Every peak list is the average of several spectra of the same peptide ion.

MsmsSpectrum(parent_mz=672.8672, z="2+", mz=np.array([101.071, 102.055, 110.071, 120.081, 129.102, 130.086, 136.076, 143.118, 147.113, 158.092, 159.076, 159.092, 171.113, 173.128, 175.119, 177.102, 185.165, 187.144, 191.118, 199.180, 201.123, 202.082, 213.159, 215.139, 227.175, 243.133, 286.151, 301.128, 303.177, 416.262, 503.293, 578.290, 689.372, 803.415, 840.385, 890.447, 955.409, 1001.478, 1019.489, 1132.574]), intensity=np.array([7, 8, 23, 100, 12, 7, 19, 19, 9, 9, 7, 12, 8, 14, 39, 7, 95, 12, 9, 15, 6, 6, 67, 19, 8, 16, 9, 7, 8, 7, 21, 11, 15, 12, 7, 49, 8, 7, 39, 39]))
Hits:
#1 VLLESNWSLQR: 0.99
Modifications: none
Monoisotopic mass: 1343.7197 Da
Bonds covered: 9 of 10
What each peak is:
y1	175.119
y2	303.177
y3	416.262
y4	503.293
y5	689.372
y6	803.415
y7	890.447
y8	1019.489
y9	1132.574
b2	213.159
y1-NH3	158.092
y2-NH3	286.151
y8-H2O	1001.478
a2	185.165
internal-SL-CO	173.128
internal-LL-CO	199.180
internal-SL	201.123
internal-SN	202.082
internal-LE-CO	215.139
internal-LL	227.175
internal-LE	243.133
internal-NW	301.128
imm(Q)	101.071
imm(E)	102.055
imm(W)	159.092

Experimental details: The sample is from Escherichia coli. Which fragmentation method? HCD.